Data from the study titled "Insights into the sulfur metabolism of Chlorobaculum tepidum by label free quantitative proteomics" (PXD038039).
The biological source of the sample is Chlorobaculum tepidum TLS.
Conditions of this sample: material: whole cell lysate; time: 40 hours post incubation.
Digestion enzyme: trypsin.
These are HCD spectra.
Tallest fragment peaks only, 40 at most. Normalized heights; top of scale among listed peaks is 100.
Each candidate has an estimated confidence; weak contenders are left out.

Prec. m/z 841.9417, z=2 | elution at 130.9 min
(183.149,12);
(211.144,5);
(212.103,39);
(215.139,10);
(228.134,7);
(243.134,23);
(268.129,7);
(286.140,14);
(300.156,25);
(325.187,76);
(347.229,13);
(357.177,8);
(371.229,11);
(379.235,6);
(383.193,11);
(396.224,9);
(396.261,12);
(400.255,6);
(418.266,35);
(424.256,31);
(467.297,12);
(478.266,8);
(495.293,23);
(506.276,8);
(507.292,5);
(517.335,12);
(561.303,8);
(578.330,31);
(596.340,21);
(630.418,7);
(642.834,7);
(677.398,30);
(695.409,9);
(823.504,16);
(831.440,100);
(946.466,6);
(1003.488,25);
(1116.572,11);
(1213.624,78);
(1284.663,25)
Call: IEGVAPLGDPVEMTVR
Confidence: very strong, 99%
PTMs: none | Precursor mass error: -1.2 ppm | Intensity explained: 55% | From protein: Ferrous iron transport protein A (feoA-1, Q8KBP2) | Protein positions: 40-55 | Taxon: Chlorobaculum tepidum | Neutral mass: 1681.869 Da | Residues the ladder does not order: I1-E2, P10-E12, M13-R16
Annotation: 215.139: a2, 228.134: internal GVA, 243.134: b2, 268.129: internal EGV-H2O, 286.140: internal EGV, 300.156: b3, 325.187: internal GVAP, 357.177: internal EGVA, 383.193: internal PLGD, 506.276: y4, 642.834: y12^2+, 831.440: y7, 946.466: y8, 1003.488: y9, 1116.572: y10, 1213.624: y11, 1284.663: y12